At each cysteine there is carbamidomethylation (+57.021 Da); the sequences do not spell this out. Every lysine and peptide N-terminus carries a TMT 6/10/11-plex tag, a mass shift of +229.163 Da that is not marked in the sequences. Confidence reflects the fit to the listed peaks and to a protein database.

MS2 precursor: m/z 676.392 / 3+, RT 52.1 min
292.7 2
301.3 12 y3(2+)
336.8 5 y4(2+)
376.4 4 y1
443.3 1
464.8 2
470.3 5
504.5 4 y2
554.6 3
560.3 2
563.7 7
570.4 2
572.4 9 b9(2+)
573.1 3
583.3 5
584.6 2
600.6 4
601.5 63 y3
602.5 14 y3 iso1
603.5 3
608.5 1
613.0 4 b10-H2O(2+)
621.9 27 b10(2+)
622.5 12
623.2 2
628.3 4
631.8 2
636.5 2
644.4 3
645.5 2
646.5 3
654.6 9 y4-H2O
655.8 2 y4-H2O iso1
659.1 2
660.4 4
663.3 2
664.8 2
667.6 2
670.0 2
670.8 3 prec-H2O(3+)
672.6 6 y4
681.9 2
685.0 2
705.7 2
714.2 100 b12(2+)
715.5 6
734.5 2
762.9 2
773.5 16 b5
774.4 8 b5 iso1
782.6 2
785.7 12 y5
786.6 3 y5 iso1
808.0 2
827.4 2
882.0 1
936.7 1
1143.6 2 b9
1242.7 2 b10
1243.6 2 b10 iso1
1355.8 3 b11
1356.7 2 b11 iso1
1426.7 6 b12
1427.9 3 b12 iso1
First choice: SVTQQPGSEVIAPQK [0.99]
Mods: only the fixed ones
Share of listed intensity explained: 75%
Bond coverage: 7 of 14
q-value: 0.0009
Species: Mus musculus
Residues whose order the peaks leave open: S1-Q5, P6-E9

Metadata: Species sampled: Mus musculus. The peptides come from proteins digested with trypsin. Fragmentation was carried out by CID, with Orbitrap Fusion as the instrument. MS2 resolution: low (0.5 m/z tolerance).